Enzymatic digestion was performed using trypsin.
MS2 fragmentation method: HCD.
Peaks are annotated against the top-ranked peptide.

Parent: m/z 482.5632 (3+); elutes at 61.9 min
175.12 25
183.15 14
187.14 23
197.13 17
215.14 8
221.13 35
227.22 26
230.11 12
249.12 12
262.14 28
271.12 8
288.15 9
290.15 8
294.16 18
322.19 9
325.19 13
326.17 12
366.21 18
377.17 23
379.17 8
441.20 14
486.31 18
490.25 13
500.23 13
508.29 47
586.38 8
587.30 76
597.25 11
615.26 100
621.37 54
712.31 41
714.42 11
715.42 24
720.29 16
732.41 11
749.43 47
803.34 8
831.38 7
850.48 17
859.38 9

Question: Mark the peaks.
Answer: 262.14 is y2, 377.17 is y3, 490.25 is y4, 587.30 is y5, 294.16 is y5^2+, 288.15 is b2, 500.23 is b4, 615.26 is b5, 712.31 is b6, 859.38 is b7, 271.12 is b2-NH3, 597.25 is b5-H2O, 831.38 is a7, 326.17 is internal PLD, 441.20 is internal PLDD

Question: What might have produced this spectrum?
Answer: MRPDDPFPLDDK
Conf.: confident, 99%

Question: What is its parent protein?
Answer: Coiled-coil domain-containing protein 134 (ccdc134, A0A0G2KTT4), residues 86 to 97.